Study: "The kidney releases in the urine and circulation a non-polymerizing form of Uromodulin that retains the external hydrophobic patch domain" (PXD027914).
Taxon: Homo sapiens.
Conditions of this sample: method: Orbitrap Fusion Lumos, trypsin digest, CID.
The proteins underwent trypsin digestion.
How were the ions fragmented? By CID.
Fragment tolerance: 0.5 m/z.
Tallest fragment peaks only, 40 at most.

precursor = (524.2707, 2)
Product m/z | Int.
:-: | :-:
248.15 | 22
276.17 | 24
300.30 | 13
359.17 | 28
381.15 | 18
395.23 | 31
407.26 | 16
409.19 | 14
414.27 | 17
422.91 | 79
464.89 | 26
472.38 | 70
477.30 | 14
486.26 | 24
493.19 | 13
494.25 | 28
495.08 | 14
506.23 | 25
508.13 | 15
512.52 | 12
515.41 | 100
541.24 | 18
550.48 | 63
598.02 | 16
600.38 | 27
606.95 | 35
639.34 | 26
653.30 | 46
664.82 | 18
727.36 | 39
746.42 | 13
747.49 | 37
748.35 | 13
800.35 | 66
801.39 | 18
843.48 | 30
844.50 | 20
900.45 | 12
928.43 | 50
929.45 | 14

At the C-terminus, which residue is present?
T, threonine.

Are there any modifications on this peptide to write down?
No, none to report.

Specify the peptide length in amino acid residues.
9 residues.

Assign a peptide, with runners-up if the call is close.
FGGFLMFKT (0.99)

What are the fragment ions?
248.15 [y2+]; 381.15 [a4+]; 395.23 [y3+]; 409.19 [b4+]; 464.89 [b8++]; 494.25 [a5+]; 515.41 [p-H2O++]; 639.34 [y5+]; 653.30 [b6+]; 800.35 [b7+]; 801.39 [b7+ isotope]; 843.48 [y7+]; 844.50 [y7+ isotope]; 900.45 [y8+]; 928.43 [b8+]; 929.45 [b8+ isotope]

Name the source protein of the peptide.
Multimerin-2 (MMRN2, Q9H8L6), residues 941 to 949.

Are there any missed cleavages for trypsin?
1, located after K8.